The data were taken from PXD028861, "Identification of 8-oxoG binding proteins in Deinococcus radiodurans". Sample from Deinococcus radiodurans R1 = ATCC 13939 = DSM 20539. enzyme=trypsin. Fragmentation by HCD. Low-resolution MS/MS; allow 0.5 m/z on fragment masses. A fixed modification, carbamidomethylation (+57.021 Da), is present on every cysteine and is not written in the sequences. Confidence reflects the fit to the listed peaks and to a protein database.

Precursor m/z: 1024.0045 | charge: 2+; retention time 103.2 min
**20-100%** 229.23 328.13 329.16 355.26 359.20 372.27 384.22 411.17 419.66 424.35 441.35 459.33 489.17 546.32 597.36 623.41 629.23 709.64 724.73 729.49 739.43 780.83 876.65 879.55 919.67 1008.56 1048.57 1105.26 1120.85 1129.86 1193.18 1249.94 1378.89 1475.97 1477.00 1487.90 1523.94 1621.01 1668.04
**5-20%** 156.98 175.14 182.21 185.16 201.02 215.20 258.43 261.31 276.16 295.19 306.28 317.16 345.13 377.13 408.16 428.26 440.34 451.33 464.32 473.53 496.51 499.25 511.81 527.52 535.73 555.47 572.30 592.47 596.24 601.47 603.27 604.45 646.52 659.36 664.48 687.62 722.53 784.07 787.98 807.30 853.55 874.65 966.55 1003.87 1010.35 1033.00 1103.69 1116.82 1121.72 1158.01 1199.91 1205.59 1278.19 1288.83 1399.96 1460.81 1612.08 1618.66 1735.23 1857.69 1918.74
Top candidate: VIDLMPEQLEVAGMGGTMR (99%)
Modified residues: none
Formula: C86H147N23O28S3
Cleavages seen: 12 of 18
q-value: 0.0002
Protein: CTP synthase (pyrG, Q9RU23)
Residues: 416-434
Precursor neutral mass: 2045.994 Da
Interpreted peaks: y(1) 175.14, y(2) 306.28, b(3) 328.13, b(4) 441.35, y(4) 464.32, b(5) 572.30, y(7) 709.64, y(8) 780.83, y(9) 879.55, y(10) 1008.56, y(11)-H2O 1103.69, y(12) 1249.94, y(13) 1378.89, y(14) 1475.97, y(14) isotope 1477.00